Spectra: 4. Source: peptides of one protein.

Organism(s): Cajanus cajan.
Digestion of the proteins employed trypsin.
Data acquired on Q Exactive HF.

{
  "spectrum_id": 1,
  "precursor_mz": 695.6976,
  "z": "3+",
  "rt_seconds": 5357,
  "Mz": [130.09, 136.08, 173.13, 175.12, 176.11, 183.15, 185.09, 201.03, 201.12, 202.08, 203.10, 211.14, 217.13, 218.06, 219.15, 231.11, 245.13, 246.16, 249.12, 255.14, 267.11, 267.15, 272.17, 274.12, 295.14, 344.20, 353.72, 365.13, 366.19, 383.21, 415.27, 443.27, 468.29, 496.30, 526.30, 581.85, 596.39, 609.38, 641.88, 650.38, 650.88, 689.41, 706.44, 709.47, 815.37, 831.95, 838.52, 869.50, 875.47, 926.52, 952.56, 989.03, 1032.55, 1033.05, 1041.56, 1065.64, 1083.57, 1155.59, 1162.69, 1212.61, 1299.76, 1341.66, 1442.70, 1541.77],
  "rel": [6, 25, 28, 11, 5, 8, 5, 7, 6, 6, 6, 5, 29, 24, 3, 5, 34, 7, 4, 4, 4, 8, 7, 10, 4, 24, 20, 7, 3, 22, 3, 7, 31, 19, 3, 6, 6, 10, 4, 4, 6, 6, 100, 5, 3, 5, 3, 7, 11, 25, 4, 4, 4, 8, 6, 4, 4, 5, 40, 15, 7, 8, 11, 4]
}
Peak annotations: 175.12 is y_1+; 246.16 is y_2+; 383.21 is y_3+; 496.30 is y_4+; 609.38 is y_5+; 706.44 is y_6+; 353.72 is y_6++; 869.50 is y_7+; 926.52 is y_8+; 1041.56 is y_9+; 1155.59 is y_10+; 1212.61 is y_11+; 1341.66 is y_12+; 1442.70 is y_13+; 1541.77 is y_14+; 201.12 is b_2+; 366.19 is y_3-NH3+; 689.41 is y_6-NH3+; 526.30 is b_5-H2O+; 173.13 is a_2+; 183.15 is LP-CO internal; 211.14 is LP internal; 217.13 is PF-CO internal; 245.13 is PF internal; 344.20 is PFV internal; 443.27 is PFVV internal; 136.08 is imm Y
Suggested sequence: SLPFVVTEGNDGYPLIHAR
Estimated probability: 99%

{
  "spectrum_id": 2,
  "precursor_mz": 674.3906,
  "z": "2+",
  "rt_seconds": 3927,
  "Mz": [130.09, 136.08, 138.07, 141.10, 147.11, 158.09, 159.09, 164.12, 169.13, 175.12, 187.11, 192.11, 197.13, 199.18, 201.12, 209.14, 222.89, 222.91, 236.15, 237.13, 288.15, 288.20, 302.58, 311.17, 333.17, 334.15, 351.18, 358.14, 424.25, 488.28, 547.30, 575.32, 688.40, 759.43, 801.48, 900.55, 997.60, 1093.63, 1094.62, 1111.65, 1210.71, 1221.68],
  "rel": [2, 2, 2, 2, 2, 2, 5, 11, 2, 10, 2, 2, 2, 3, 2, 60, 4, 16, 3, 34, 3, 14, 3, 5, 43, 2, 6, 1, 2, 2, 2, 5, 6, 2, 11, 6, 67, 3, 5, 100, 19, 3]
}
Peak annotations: 175.12 is y_1+; 288.20 is y_2+; 488.28 is y_4+; 575.32 is y_5+; 688.40 is y_6+; 801.48 is y_7+; 900.55 is y_8+; 997.60 is y_9+; 1111.65 is y_10+; 1210.71 is y_11+; 237.13 is b_2+; 351.18 is b_3+; 547.30 is b_5+; 158.09 is y_1-NH3+; 1093.63 is y_10-H2O+; 1094.62 is y_10-NH3+; 333.17 is b_3-H2O+; 334.15 is b_3-NH3+; 209.14 is a_2+; 169.13 is PV-CO internal; 197.13 is PV internal; 201.12 is LS internal; 311.17 is VNP internal; 424.25 is NPVL internal
Suggested sequence: HVNPVLLSAEIR
Estimated probability: 99%

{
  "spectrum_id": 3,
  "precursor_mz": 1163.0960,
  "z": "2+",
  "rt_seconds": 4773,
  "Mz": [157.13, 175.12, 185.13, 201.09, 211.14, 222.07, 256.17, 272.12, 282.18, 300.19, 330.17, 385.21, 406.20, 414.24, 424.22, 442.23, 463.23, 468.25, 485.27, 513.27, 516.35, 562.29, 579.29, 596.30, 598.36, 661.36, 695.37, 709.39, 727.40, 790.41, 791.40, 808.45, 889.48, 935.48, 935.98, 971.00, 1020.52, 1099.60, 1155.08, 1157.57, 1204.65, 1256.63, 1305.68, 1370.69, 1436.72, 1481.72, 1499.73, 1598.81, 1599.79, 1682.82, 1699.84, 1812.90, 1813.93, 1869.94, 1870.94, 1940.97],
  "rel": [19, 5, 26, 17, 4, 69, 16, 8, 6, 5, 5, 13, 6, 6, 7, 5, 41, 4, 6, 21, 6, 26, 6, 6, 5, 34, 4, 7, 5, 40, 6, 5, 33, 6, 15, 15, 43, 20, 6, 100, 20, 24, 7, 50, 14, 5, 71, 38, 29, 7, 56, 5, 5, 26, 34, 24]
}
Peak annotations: 175.12 is y_1+; 406.20 is y_4+; 463.23 is y_5+; 562.29 is y_6+; 661.36 is y_7+; 790.41 is y_8+; 889.48 is y_9+; 1020.52 is y_10+; 1157.57 is y_11+; 579.29 is y_11++; 1256.63 is y_12+; 1370.69 is y_13+; 1499.73 is y_14+; 442.23 is b_5+; 1305.68 is b_13+; 1436.72 is b_14+; 1481.72 is y_14-H2O+; 424.22 is b_5-H2O+; 695.37 is b_8-H2O+; 808.45 is b_9-H2O+; 414.24 is a_5+; 201.09 is AE internal; 256.17 is VVG internal; 272.12 is AEA internal; 385.21 is EVVG internal
Suggested sequence: AVAEAGLTIENVHMVEVVGSGSR
Estimated probability: 99%

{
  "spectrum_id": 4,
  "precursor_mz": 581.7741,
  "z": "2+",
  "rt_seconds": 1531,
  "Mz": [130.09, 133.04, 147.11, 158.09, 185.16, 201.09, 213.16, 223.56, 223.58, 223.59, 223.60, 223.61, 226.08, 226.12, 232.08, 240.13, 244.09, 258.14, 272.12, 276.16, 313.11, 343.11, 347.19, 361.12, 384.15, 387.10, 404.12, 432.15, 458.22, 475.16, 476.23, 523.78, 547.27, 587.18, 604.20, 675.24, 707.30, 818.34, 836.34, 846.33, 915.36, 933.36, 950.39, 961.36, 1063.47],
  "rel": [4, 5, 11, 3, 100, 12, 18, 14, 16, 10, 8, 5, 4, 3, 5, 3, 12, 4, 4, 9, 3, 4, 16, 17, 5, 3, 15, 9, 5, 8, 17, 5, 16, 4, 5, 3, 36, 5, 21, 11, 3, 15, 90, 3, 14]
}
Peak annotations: 147.11 is y_1+; 276.16 is y_2+; 347.19 is y_3+; 476.23 is y_4+; 547.27 is y_5+; 707.30 is y_6+; 836.34 is y_7+; 950.39 is y_8+; 1063.47 is y_9+; 213.16 is b_2+; 130.09 is y_1-NH3+; 258.14 is y_2-H2O+; 458.22 is y_4-H2O+; 818.34 is y_7-H2O+; 933.36 is y_8-NH3+; 185.16 is a_2+; 201.09 is AE internal; 226.08 is NE-H2O internal; 232.08 is C(cam)A internal; 244.09 is NE internal; 272.12 is AEA internal; 343.11 is EC(cam)A-H2O internal; 361.12 is EC(cam)A internal; 404.12 is NEC(cam) internal; 432.15 is C(cam)AEA internal; 475.16 is NEC(cam)A internal; 133.04 is imm C(cam)
Suggested sequence: VINEC(cam)AEAEK
Estimated probability: 99%

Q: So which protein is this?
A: 97 kDa heat shock protein (KK1_000392, A0A151SHH7).

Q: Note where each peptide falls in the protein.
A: SLPFVVTEGNDGYPLIHAR (86-104), AVAEAGLTIENVHMVEVVGSGSR (321-343), VINECAEAEK (736-745), HVNPVLLSAEIR (760-771).

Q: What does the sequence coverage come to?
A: 64 of 849 residues covered (8%).